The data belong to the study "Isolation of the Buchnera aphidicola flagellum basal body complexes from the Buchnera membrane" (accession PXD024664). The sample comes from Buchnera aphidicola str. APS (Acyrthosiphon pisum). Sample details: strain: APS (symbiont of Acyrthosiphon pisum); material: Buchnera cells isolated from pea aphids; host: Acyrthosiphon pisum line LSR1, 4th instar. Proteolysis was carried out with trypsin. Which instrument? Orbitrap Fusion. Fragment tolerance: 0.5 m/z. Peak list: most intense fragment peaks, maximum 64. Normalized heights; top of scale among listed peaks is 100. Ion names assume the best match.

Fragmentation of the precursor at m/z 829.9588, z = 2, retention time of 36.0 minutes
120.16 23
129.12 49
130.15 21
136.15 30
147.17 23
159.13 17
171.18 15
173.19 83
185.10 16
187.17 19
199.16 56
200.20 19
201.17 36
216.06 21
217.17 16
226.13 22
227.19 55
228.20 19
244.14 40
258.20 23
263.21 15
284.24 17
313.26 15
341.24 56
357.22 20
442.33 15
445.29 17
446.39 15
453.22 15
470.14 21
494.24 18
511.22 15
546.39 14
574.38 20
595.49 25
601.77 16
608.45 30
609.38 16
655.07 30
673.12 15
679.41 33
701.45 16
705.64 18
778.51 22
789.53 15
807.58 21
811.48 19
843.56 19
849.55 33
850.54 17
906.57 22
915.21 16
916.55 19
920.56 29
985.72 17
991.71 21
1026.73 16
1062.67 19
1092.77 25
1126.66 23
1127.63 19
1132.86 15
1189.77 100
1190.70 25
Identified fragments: y1-H2O+ (129.12), Y immonium (136.15), y1+ (147.17), a2+ (199.16), b2+ (227.19), y2-NH3+ (258.20), a3+ (313.26), b3+ (341.24), a4+ (442.33), y4+ (445.29), b4-NH3+ (453.22), y12++ (595.49), y5+ (608.45), y5+ isotope (609.38), y6+ (679.41), y7+ (778.51), y8+ (849.55), y8+ isotope (850.54), y9+ (920.56), y10+ (991.71), y11+ (1092.77), y12+ (1189.77), y12+ isotope (1190.70)
Candidate peptides:
1. LLNEPTAAAVAYGLQK (firm, 99%)
Modifications: none | Chemical formula: C75H123N19O23 | Calculated mass: 1657.9039 Da | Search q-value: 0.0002 | Source protein: Chaperone protein HscA (hscA, P57660) | Residues: 174-189